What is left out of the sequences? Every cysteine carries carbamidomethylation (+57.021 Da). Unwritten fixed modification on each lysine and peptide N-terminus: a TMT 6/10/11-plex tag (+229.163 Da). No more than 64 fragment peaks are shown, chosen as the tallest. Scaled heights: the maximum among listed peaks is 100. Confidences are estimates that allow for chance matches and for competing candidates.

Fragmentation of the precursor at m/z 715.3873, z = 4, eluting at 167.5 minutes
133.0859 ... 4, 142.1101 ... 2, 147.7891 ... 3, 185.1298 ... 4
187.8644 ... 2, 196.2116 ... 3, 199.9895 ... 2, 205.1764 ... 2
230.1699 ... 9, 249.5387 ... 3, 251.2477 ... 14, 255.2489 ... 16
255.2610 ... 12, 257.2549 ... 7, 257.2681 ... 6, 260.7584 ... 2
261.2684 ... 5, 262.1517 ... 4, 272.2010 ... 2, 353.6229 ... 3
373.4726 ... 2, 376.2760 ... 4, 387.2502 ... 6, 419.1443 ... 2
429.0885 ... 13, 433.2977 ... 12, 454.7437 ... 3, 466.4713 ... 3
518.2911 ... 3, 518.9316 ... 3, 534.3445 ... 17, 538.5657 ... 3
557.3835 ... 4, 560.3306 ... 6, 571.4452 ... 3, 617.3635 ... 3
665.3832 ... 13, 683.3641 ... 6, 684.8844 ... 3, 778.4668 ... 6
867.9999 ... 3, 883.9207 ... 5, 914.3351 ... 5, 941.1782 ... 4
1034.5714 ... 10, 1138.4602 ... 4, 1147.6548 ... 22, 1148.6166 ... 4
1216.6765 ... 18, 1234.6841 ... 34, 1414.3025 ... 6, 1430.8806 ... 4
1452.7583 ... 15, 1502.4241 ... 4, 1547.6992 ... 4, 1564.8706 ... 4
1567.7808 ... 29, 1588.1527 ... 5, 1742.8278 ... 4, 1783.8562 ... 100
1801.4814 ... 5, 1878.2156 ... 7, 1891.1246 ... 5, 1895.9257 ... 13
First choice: KADCTISMSDTDLLALMTGK
Confidence: confident
Modifications: only the fixed ones | Molecular formula: C113[13C]12H215N26[15N]3O39S3 | Error: -0.2 ppm | Backbone bonds with an ion: 13 of 19 | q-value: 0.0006
Ions assigned:
185.1298 → int. LA
230.1699 → cleaved tag
376.2760 → y1
387.2502 → b3++
433.2977 → y2
534.3445 → y3
665.3832 → y4
683.3641 → b8++
778.4668 → y5
883.9207 → b12-NH3++
1034.5714 → b5
1147.6548 → b6
1216.6765 → b7-H2O
1234.6841 → b7
1452.7583 → b9
1567.7808 → b10
1783.8562 → b12

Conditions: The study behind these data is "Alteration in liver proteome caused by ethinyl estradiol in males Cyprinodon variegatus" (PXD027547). The sample originates from Cyprinodon variegatus. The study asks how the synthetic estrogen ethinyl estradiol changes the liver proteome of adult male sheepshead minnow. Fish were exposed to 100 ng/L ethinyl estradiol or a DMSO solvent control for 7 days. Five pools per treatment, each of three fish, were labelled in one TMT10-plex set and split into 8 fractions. Experimental condition: run type: fraction series; material: liver; sex: male; TMT mix: 5 ethinyl estradiol 100 ng/L pools and 5 solvent control (DMSO) pools; time: 7 days exposure. For digestion, trypsin was used. The mass spectrometer used for acquisition was LTQ Orbitrap Elite.